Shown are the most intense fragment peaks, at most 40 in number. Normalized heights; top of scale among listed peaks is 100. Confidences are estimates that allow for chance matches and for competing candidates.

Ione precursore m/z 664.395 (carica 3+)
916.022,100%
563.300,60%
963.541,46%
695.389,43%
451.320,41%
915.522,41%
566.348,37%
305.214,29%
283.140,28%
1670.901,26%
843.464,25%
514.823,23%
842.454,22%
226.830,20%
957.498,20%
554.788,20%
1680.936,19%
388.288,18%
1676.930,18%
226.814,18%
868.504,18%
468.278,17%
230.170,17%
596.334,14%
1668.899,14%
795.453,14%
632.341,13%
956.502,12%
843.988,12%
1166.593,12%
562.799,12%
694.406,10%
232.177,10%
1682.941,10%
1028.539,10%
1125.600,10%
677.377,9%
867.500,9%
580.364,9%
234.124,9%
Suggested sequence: (+304.21)-YQK(+304.21)PATNEK(+304.21) (confidence 0.99)
Mods: a TMTpro tag on the N-terminus, a TMTpro tag on K3 and a TMTpro tag on K9 | Matched intensity: 24% | From protein: VWFA domain-containing protein (Bd3132, Q6MIM2) | Protein positions: 213-221 | Organism: Bdellovibrio bacteriovorus | Measured neutral mass: 1990.163 Da
Peak annotations: 451.320 y1; 580.364 y2; 694.406 y3; 795.453 y4; 963.541 y6; 468.278 b1; 596.334 b2; 514.823 b3 2+; 677.377 y3-NH3; 305.214 cleaved tag

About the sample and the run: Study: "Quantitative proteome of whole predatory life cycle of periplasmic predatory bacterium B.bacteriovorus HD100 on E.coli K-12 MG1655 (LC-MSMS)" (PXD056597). Biological source: Bdellovibrio bacteriovorus HD100. Conditions of this sample: strain: HD100 and K-12 MG1655; material: cell pellet; genotype: wild type; medium: Ca/HEPES buffer. The digest was prepared with trypsin. The mass spectrometer used for acquisition was Orbitrap Fusion Lumos.